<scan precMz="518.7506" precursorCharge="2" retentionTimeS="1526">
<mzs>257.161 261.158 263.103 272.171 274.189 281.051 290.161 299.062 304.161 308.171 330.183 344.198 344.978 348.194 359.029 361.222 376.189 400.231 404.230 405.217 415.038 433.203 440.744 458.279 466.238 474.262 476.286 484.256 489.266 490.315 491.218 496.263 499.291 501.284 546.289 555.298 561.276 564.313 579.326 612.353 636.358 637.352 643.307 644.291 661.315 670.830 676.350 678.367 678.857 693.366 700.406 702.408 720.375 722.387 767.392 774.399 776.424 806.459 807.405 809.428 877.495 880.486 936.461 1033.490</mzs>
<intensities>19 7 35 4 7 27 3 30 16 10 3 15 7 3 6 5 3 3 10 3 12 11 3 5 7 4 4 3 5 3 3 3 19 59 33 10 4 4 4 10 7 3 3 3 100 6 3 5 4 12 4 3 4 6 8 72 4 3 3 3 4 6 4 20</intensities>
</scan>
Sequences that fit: {"DFIDLEER": 0.99}
Calculated monoisotopic mass: 1035.4873 Da
Precursor mass error: -0.6 ppm
Bonds covered: 5 of 7
Taxon: Myxococcus xanthus
Observed mass: 1035.487 Da
Annotated peaks:
661.315: y5
774.399: y6
263.103: b2
546.289: y4
304.161: y2
433.203: y3
643.307: y5-H2O
376.189: b3
348.194: a3
644.291: y5-NH3
491.218: b4

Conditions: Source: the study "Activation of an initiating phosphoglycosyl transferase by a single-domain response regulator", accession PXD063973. The sample is from Myxococcus xanthus DK 1622. Conditions of this sample: strain: DK1622 background; material: cells. Peptides were generated by digestion with trypsin. The measurements used Orbitrap Exploris 480 as the mass spectrometer and HCD for fragmentation.